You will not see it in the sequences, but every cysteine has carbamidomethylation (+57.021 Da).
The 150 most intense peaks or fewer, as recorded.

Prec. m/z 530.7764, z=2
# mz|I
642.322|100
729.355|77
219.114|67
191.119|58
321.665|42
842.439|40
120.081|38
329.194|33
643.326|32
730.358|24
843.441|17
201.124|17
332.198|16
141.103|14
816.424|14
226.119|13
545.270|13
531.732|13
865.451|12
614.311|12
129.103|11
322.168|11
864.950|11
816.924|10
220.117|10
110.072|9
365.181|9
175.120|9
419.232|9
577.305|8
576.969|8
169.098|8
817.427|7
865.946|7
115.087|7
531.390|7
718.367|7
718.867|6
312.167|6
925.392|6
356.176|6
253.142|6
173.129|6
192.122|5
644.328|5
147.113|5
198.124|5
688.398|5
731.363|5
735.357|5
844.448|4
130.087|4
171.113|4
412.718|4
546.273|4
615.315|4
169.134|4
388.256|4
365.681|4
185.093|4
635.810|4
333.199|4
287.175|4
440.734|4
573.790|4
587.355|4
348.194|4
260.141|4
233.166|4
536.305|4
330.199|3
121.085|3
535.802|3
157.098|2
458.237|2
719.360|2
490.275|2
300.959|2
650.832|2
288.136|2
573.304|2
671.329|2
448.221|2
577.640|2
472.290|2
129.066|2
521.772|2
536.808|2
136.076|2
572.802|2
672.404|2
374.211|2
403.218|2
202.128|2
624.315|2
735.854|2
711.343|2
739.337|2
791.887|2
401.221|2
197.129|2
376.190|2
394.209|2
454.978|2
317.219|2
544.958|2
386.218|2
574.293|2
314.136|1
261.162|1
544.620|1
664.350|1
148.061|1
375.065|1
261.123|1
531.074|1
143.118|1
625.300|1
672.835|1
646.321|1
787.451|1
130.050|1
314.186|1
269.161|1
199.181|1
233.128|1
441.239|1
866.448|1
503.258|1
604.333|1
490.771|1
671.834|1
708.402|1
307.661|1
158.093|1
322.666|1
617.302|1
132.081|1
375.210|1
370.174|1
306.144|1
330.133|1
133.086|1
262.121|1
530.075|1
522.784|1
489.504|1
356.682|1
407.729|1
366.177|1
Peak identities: 175.12 -> y1+ | 329.19 -> y3+ | 458.24 -> y4+ | 545.27 -> y5+ | 642.32 -> y6+ | 321.67 -> y6++ | 729.36 -> y7+ | 365.18 -> y7++ | 842.44 -> y8+ | 219.11 -> b2+ | 332.20 -> b3+ | 419.23 -> b4+ | 158.09 -> y1-NH3+ | 312.17 -> y3-NH3+ | 624.32 -> y6-H2O+ | 625.30 -> y6-NH3+ | 711.34 -> y7-H2O+ | 356.18 -> y7-H2O++ | 412.72 -> y8-H2O++ | 314.19 -> b3-H2O+ | 401.22 -> b4-H2O+ | 191.12 -> a2+ | 521.77 -> parent-H2O++ | 157.10 -> internal SP-CO | 173.13 -> internal LS-CO | 185.09 -> internal SP | 201.12 -> internal LS | 233.17 -> internal FL-CO | 261.16 -> internal FL | 314.14 -> internal PSE | 348.19 -> internal FLS | 120.08 -> imm F | 121.09 -> imm F isotope | 192.12 -> a2+ isotope | 202.13 -> internal LS isotope | 220.12 -> b2+ isotope | 322.17 -> y6++ isotope | 330.20 -> y3+ isotope | 333.20 -> b3+ isotope | 365.68 -> y7++ isotope | 546.27 -> y5+ isotope | 643.33 -> y6+ isotope | 644.33 -> y6+ 2nd isotope | 730.36 -> y7+ isotope | 731.36 -> y7+ 2nd isotope | 843.44 -> y8+ isotope | 844.45 -> y8+ 2nd isotope
Suggested sequence: AFLSPSEPGR - 99%
Chemical formula: C47H73N13O15; Monoisotopic mass: 1059.5349 Da; Mass error: +3.1 ppm; Matched intensity: 66%; Protein match: Protein KRBA1 (KRBA1, A5PL33); Position in protein: 21-30; Protein's organism: Homo sapiens; Order not fixed by the main ion series: A1-F2, P8-G9

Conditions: Sample from Homo sapiens. The peptide ions were fragmented by HCD.